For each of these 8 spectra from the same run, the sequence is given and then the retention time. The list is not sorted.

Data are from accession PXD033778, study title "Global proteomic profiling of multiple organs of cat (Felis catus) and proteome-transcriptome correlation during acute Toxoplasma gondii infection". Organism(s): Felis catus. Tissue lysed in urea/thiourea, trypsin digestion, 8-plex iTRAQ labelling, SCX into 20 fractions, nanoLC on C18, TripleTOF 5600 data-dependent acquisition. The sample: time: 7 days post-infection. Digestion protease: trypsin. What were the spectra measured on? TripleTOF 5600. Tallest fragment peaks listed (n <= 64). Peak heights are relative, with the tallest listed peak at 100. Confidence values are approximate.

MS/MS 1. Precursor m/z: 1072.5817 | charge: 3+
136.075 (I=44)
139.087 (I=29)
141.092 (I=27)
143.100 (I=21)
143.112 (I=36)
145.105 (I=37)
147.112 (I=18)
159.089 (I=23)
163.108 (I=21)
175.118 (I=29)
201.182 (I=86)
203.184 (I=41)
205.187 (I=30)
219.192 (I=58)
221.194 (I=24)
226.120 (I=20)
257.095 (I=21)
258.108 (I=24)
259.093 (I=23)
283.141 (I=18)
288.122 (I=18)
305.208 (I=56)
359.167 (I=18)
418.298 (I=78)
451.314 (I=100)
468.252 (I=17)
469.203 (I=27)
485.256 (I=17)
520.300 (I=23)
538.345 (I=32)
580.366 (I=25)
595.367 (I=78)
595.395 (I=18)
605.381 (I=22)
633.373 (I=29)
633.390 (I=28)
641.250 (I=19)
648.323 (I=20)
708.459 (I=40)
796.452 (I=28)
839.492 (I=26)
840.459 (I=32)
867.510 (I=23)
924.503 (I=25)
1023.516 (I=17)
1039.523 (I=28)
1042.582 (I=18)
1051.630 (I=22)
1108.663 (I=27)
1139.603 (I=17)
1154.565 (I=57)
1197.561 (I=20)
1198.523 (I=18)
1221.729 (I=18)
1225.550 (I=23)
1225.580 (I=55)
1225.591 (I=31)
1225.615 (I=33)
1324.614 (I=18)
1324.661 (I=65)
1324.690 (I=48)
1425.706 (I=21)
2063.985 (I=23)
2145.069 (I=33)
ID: (+304.21)-TNLYQDDAVTGEAAGLALGLVMLGSK(+304.21)
Assignment confidence: 0.99
Explained peaks: Imm-Y 136.075, int. GEA 258.108, whole tag 305.208, y1 451.314, b2 520.300, y2 538.345, y3 595.367, a3 605.381, b3 633.390, y4 708.459, b4 796.452, y5 839.492, y15^2 867.510, b5 924.503, b6 1039.523, y7 1051.630, y8 1108.663, b7 1154.565, y9 1221.729, b8 1225.591, b9 1324.661, b10 1425.706
Recorded at 53.4 min

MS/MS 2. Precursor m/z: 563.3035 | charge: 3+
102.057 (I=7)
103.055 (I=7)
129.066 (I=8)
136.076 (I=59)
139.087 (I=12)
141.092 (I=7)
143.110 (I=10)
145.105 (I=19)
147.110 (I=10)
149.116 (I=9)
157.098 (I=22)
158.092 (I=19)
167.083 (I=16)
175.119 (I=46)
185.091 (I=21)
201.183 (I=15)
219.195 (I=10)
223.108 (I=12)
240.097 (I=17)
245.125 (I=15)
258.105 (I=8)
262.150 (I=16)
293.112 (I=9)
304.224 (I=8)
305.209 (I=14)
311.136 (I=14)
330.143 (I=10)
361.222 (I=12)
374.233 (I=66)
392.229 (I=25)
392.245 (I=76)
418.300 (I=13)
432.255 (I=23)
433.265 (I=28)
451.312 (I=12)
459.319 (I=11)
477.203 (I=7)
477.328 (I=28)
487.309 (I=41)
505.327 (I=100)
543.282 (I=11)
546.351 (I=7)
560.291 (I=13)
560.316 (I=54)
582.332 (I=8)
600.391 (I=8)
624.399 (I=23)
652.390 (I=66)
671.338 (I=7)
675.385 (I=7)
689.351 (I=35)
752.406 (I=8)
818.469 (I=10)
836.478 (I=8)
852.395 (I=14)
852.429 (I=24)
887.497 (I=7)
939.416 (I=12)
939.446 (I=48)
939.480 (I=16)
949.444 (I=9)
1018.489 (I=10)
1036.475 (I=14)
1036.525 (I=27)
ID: (+304.21)-SLFPSYEQAVSR
Assignment confidence: 0.99
Explained peaks: Imm-Y 136.076, int. PS-CO 157.098, y1-NH3 158.092, int. PS-H2O 167.083, y1 175.119, int. PS 185.091, int. EQ-H2O 240.097, y2-NH3 245.125, int. EQ 258.105, y2 262.150, int. YE 293.112, y3 361.222, b1 392.245, y4 432.255, a2 477.328, b2-H2O 487.309, b2 505.327, y5-NH3 543.282, y5 560.316, a3 624.399, b3 652.390, y6-H2O 671.338, y6 689.351, b5-H2O 818.469, b5 836.478, y7 852.429, y8 939.446, y9-H2O 1018.489, y9 1036.525
Recorded at 32.7 min

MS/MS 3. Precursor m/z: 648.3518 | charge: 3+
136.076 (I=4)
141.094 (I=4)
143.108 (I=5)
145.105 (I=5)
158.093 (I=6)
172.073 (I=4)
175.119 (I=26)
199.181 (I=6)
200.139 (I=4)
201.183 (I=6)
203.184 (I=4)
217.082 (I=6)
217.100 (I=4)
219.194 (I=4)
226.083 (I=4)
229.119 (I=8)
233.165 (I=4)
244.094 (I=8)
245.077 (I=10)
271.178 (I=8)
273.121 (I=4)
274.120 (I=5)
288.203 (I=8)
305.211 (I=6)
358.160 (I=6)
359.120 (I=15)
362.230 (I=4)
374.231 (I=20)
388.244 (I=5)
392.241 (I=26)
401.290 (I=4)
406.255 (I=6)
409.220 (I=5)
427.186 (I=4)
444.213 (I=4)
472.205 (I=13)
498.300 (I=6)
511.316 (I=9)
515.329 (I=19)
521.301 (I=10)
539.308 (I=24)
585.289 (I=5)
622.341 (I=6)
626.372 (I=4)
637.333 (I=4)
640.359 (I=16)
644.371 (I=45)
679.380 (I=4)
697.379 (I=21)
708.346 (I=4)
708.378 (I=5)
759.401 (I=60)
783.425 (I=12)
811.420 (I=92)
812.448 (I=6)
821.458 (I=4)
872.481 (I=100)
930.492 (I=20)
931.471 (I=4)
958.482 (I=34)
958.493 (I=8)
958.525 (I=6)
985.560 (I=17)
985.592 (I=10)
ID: (+304.21)-SFTGNFIIDENILR
Assignment confidence: 0.99
Explained peaks: y1-NH3 158.093, int. GN 172.073, y1 175.119, int. DE-CO 217.082, int. EN-H2O 226.083, int. ID 229.119, int. EN 244.094, int. DE 245.077, y2-NH3 271.178, int. TGN 273.121, y2 288.203, whole tag 305.211, int. IDE 358.160, int. DEN 359.120, b1 392.241, y3 401.290, int. IDEN 472.205, y4-NH3 498.300, a2 511.316, y4 515.329, b2-H2O 521.301, b2 539.308, b3-H2O 622.341, y5-H2O 626.372, b3 640.359, y5 644.371, b4-H2O 679.380, b4 697.379, y6 759.401, a5 783.425, b5 811.420, y7 872.481, a6 930.492, b6 958.493, y8 985.560
Recorded at 46.3 min

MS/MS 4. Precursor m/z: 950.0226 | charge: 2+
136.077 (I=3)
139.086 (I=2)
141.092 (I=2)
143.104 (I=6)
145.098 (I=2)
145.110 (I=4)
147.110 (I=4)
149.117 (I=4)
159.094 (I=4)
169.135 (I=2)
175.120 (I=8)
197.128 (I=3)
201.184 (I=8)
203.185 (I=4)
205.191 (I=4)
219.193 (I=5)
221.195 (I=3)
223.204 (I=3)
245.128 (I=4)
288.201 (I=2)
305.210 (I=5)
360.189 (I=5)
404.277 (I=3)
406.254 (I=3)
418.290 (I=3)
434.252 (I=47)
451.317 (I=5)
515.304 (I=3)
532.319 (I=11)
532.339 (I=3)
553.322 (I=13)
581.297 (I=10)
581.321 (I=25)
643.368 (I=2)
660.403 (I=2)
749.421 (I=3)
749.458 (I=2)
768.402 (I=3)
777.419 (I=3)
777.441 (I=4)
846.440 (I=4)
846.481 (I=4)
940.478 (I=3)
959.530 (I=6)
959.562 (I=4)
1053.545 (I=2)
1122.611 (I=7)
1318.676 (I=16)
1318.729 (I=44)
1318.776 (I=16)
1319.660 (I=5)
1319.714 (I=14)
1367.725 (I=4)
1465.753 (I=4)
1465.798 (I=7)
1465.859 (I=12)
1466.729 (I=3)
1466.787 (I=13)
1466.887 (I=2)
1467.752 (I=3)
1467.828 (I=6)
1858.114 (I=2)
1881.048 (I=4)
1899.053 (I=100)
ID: (+304.21)-EFPVYLWQPFLR
Assignment confidence: 0.99
Explained peaks: Imm-Y 136.077, Imm-W 159.094, y1 175.120, y2 288.201, whole tag 305.210, int. PVY 360.189, a1 406.254, b1 434.252, y4-NH3 515.304, y4 532.319, a2 553.322, b2 581.321, y5-NH3 643.368, b4 777.441, y7 959.562, y8 1122.611, y10 1318.729, b8 1367.725, y11 1465.798
Recorded at 52.6 min

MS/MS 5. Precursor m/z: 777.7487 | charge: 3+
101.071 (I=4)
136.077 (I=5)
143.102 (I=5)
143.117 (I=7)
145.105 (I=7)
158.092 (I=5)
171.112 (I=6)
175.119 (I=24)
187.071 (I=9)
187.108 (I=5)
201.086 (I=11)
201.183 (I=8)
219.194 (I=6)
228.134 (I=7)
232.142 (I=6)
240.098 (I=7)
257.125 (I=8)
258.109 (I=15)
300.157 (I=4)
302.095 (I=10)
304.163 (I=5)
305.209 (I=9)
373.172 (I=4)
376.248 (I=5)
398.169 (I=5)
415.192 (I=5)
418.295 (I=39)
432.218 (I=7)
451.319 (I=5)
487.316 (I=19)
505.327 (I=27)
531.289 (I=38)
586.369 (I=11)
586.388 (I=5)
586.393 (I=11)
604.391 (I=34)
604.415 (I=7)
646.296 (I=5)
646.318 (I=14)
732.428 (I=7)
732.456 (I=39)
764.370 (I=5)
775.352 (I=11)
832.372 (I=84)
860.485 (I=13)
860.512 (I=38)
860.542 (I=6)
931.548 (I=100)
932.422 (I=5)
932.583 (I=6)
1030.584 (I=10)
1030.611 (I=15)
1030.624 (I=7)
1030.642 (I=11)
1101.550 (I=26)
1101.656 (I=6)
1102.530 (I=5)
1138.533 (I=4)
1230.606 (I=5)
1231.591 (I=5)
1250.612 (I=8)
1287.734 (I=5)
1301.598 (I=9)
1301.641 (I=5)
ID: (+304.21)-LSVQQAVAEGLVGEDVQER
Assignment confidence: 0.99
Explained peaks: Imm-Q 101.071, int. AV-CO 143.117, y1-NH3 158.092, int. AV 171.112, y1 175.119, int. EG 187.071, int. SV 187.108, int. AE 201.086, int. VQ 228.134, int. QE-H2O 240.098, int. QQ 257.125, int. QE 258.109, int. VAE 300.157, int. GED 302.095, y2 304.163, y3-NH3 415.192, b1 418.295, y3 432.218, b2-H2O 487.316, b2 505.327, y4 531.289, b3-H2O 586.388, b3 604.391, y5 646.318, b4 732.456, y6 775.352, y7 832.372, b5 860.512, b6 931.548, b7 1030.624, y10 1101.550, b8 1101.656, y11 1230.606, b10 1287.734, y12 1301.641
Recorded at 40.0 min

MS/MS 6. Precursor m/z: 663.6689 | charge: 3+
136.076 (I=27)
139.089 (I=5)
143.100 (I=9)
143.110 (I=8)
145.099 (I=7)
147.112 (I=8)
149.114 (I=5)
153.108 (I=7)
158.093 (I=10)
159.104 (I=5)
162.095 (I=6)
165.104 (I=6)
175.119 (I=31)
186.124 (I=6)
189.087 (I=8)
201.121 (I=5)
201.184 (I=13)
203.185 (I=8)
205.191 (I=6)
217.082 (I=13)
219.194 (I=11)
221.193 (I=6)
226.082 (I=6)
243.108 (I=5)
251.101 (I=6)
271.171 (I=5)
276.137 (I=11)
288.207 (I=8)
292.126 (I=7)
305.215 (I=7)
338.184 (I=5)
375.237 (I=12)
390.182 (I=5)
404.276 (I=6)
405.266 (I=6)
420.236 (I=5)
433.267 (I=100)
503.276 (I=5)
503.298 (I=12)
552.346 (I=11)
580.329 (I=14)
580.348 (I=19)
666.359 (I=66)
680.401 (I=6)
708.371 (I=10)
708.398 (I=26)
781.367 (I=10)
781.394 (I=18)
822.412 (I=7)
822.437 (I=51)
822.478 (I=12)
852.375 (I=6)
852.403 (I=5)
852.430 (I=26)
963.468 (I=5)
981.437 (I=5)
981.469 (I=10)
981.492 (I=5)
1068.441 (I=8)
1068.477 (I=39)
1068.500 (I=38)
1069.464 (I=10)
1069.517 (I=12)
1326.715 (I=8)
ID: (+304.21)-QFQNVSEADYQSIR
Assignment confidence: 0.99
Explained peaks: Imm-Y 136.076, y1-NH3 158.093, y1 175.119, int. SE-CO 189.087, int. SE 217.082, int. QN 243.108, y2-NH3 271.171, int. FQ 276.137, y2 288.207, whole tag 305.215, y3 375.237, int. FQN 390.182, b1 433.267, y4 503.298, a2 552.346, b2 580.348, y5 666.359, a3 680.401, b3 708.398, y6 781.394, b4 822.437, y7 852.430, y8-H2O 963.468, y8 981.469, y9 1068.500
Recorded at 27.8 min

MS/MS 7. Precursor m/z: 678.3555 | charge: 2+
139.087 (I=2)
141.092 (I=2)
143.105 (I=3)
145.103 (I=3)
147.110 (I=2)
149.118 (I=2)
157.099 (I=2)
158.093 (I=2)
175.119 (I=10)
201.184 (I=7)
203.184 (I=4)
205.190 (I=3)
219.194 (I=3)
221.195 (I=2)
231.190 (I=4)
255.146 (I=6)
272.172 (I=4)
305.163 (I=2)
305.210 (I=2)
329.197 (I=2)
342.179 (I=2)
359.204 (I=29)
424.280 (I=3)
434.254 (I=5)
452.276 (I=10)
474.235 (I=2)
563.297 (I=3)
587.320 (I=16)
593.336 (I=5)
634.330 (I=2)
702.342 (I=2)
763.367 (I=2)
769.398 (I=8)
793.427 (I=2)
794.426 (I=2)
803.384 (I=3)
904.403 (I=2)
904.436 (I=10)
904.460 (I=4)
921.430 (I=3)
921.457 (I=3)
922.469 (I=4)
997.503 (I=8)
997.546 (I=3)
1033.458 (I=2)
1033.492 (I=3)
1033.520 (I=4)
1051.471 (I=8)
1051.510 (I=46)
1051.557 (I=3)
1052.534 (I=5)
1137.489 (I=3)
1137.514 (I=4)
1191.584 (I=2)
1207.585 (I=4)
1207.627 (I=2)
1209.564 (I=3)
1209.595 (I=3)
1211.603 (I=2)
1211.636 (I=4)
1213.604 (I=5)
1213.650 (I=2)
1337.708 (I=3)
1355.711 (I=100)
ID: (+304.21)-FTTDLDSPR
Assignment confidence: 0.99
Explained peaks: y1-NH3 158.093, y1 175.119, y2-NH3 255.146, y2 272.172, whole tag 305.210, y3-NH3 342.179, y3 359.204, a1 424.280, b1 452.276, y4 474.235, y5 587.320, y6 702.342, b4 769.398, y7 803.384, y8 904.436, b6 997.503, p 1355.711
Recorded at 25.6 min

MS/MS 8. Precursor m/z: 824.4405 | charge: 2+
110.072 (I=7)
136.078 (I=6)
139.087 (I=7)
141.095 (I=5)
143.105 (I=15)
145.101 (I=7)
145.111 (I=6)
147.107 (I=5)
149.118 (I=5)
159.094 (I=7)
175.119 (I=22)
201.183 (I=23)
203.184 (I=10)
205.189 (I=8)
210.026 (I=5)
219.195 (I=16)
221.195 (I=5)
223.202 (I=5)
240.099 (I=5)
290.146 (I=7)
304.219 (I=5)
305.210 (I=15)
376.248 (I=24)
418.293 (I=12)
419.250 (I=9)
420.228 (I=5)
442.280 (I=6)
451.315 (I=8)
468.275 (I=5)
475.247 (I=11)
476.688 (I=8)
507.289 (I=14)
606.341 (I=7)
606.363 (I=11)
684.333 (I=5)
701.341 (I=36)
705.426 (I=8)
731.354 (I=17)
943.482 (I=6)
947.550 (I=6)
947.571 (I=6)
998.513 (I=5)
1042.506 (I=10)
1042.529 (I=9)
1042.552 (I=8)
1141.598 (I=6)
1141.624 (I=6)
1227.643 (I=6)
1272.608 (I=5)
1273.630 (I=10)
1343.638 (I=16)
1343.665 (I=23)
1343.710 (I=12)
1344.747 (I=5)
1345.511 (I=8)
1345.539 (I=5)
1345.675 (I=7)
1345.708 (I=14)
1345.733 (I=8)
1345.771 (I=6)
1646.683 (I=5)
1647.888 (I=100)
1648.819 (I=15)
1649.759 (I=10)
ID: (+304.21)-AMVVLEPEWNR
Assignment confidence: 0.99
Explained peaks: Imm-W 159.094, y1 175.119, whole tag 305.210, b1 376.248, y3 475.247, b2 507.289, b3 606.363, y5 701.341, b4 705.426, b6 947.550, y8 1042.529, y9 1141.598, p 1647.888
Recorded at 39.0 min